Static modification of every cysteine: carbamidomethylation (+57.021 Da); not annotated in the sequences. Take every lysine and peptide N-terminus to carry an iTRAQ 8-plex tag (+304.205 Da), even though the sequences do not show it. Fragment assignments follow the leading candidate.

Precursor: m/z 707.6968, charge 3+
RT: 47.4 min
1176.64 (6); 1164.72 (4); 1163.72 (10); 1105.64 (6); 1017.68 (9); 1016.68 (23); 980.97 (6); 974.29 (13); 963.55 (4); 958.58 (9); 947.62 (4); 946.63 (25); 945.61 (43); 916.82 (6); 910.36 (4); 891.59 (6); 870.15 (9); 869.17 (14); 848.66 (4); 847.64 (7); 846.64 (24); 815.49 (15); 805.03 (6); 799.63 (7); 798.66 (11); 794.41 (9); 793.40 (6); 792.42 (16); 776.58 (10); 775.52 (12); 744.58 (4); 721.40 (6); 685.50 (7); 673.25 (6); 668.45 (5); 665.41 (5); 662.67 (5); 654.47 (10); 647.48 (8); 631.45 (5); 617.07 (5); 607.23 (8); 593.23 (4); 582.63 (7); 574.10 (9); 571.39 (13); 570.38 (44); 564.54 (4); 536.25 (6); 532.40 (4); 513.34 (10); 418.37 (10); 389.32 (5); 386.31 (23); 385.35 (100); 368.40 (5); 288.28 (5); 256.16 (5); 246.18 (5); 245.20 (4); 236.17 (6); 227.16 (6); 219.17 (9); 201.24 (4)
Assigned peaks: [(288.28, "y2"), (385.35, "y3"), (513.34, "y4"), (570.38, "y5"), (685.50, "y6"), (798.66, "y7"), (958.58, "y8"), (1105.64, "y9"), (1176.64, "y10"), (418.37, "b1"), (532.40, "b2"), (647.48, "b3"), (775.52, "b4"), (846.64, "b5"), (945.61, "b6"), (1016.68, "b7"), (1163.72, "b8"), (582.63, "b8++"), (805.03, "b12++"), (869.17, "b13++"), (974.29, "b15++"), (368.40, "y3-NH3"), (668.45, "y6-NH3"), (386.31, "y3 isotope"), (571.39, "y5 isotope"), (799.63, "y7 isotope"), (847.64, "b5 isotope"), (946.63, "b6 isotope"), (1017.68, "b7 isotope"), (1164.72, "b8 isotope")]
First choice: LNDQAVAM[Oxidation]CLDGQPLR
Estimated probability: 99%
Molecular formula: C81[13C]7H149N26[15N]O29S2
Calculated monoisotopic mass: 2120.0661 Da
Explained intensity: 68%
Backbone bonds with an ion: 15 of 15
Observed mass: 2120.069 Da

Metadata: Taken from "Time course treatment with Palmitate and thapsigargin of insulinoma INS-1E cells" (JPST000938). Taxonomy: Rattus rattus. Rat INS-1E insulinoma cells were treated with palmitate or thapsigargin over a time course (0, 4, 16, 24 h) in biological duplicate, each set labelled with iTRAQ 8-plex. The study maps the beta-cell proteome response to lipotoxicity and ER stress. Sample conditions: material: INS-1E insulinoma cells; strain: INS-1E. The peptides result from digestion with trypsin. Data were collected with CID fragmentation on LTQ Orbitrap Velos. The fragment scans are low resolution (about ±0.5 m/z).